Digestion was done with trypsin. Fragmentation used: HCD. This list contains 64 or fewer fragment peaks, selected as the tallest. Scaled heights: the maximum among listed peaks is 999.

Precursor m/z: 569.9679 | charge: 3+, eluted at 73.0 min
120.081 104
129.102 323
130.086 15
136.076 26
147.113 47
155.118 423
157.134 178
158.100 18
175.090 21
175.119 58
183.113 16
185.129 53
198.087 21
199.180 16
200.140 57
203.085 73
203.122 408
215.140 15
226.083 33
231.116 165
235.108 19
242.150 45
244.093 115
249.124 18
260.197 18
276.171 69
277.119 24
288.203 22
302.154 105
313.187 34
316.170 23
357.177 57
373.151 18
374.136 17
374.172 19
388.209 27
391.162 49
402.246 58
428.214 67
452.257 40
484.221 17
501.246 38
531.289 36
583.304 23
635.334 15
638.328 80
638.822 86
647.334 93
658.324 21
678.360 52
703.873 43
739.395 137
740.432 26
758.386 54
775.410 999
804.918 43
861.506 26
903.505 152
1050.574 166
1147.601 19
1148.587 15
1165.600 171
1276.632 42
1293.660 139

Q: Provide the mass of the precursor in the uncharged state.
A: A neutral mass of 1706.882 Da follows from (m/z − 1.00728) × 3.

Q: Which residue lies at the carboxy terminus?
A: Arginine, symbol R.

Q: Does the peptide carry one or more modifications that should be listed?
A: None to report.

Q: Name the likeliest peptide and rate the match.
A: VMAIQDFKPFENLR
Confidence: 99%

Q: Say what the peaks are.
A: 175.119 [y1] | 288.203 [y2] | 402.246 [y3] | 531.289 [y4] | 678.360 [y5] | 775.410 [y6] | 388.209 [y6 2+] | 903.505 [y7] | 452.257 [y7 2+] | 1050.574 [y8] | 1165.600 [y9] | 583.304 [y9 2+] | 1293.660 [y10] | 647.334 [y10 2+] | 703.873 [y11 2+] | 739.395 [y12 2+] | 804.918 [y13 2+] | 231.116 [b2] | 302.154 [b3] | 658.324 [b6] | 758.386 [y6-NH3] | 1147.601 [y9-H2O] | 1276.632 [y10-NH3] | 638.328 [y10-H2O 2+] | 638.822 [y10-NH3 2+] | 203.122 [a2] | 157.134 [int AI-CO] | 175.090 [int MA-CO] | 185.129 [int AI] | 203.085 [int MA] | 242.150 [int IQ] | 244.093 [int QD] | 249.124 [int FE-CO] | 276.171 [int FK] | 277.119 [int FE] | 313.187 [int AIQ] | 316.170 [int MAI] | 357.177 [int IQD] | 374.172 [int PFE] | 391.162 [int QDF] | 428.214 [int AIQD] | 120.081 [imm F]

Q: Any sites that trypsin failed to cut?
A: None present.

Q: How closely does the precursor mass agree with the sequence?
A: Since the calculated m/z is 569.9677, the error works out to +0.3 ppm.

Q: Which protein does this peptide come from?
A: Interleukin-2 receptor subunit beta (IL2RB, P14784), residues 118 to 131.

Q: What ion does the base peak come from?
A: Peak m/z 775.410 -> y6: the last 6 residues (PFENLR), charge 1+.